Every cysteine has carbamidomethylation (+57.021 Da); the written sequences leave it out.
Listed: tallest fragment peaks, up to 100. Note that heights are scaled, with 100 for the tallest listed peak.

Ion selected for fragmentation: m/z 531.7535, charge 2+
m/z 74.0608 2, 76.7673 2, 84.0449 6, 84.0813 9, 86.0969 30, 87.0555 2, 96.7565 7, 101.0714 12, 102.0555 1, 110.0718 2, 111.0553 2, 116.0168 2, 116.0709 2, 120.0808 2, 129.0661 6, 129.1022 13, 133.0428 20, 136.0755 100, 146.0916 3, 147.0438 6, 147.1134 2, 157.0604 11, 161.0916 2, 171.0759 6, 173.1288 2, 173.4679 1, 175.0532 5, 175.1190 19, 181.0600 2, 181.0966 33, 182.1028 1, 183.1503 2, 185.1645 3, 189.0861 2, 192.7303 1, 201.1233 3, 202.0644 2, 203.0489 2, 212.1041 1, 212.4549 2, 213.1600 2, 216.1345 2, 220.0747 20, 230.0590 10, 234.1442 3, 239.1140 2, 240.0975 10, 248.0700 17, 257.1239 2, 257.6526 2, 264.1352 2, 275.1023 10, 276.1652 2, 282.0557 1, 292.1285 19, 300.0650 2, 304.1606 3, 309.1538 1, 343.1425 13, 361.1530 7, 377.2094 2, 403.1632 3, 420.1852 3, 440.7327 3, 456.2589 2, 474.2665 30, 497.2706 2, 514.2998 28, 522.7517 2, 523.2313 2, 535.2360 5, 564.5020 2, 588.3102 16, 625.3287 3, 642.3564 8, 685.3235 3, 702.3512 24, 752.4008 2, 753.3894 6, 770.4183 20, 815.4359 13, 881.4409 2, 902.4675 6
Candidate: CSLNNPTTR
ID confidence: confident
Also possible: n/a
PTMs: only the fixed ones
Elemental formula: C41H71N15O16S
Calculated monoisotopic mass: 1061.4924 Da
Precursor error: +0.1 ppm
Share of listed intensity explained: 37%
Bonds covered: 8 of 8
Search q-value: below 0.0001
Source protein: Integrin alpha-2 domain-containing protein (TRIADDRAFT_54908, B3RTB9)
Protein positions: 659-667
Stretches of unproven order: none
Fragment assignments: 175.1190 y_1; 276.1652 y_2; 377.2094 y_3; 474.2665 y_4; 588.3102 y_5; 702.3512 y_6; 815.4359 y_7; 902.4675 y_8; 248.0700 b_2; 361.1530 b_3; 456.2589 y_4-H2O; 685.3235 y_6-NH3; 230.0590 b_2-H2O; 343.1425 b_3-H2O; 133.0428 a_1; 220.0747 a_2; 522.7517 precursor-H2O^2+; 74.0608 immonium T; 86.0969 immonium L/I; 87.0555 immonium N

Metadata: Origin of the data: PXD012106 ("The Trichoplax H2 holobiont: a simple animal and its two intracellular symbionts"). Sample from Trichoplax sp. H2. Metaproteomics of whole Trichoplax H2 animals hosting two intracellular bacterial symbionts. Pooled samples of 10 or 30 individuals were analysed to characterise symbiont physiology. No experimental contrast between conditions is designed. Conditions of this sample: material: whole animals. The proteins underwent trypsin digestion. These are HCD spectra acquired on Q Exactive.